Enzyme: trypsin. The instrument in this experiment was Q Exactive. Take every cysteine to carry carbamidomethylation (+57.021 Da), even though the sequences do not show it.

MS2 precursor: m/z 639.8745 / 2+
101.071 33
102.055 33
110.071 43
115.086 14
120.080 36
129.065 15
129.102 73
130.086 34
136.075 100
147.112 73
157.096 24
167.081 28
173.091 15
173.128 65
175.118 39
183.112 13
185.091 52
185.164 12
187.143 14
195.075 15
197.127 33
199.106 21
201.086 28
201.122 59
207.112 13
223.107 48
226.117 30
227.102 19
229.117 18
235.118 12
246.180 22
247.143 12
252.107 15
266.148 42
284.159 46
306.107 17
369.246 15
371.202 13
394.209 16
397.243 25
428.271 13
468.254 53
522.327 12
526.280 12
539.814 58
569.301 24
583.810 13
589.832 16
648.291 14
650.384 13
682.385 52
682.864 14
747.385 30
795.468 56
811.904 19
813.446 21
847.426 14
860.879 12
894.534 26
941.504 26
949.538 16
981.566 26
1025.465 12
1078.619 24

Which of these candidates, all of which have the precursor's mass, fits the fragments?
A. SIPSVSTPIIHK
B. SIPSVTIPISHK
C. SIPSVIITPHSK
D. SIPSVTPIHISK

Chosen: C (SIPSVIITPHSK). Match counts for b and y ions: 7 for A, 8 for B, 11 for C and 8 for D.

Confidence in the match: 99%
Fragment ions: 110.071 imm(H); 129.102 y1-H2O; 130.086 y1-NH3; 147.112 y1; 173.128 a2; 183.112 b2-H2O; 201.122 b2; 266.148 internal PSV-H2O; 284.159 internal PSV; 371.202 y3; 397.243 internal IPSV; 468.254 y4; 539.814 y10^2+; 569.301 y5; 682.385 y6; 795.468 y7; 894.534 y8; 981.566 y9; 1078.619 y10
Probably co-isolated: NPQQYQYLVK, 2+, precursor 640.83. Ions: 246.180 y2; 522.327 y4; 650.384 y5; 813.446 y6; 941.504 y7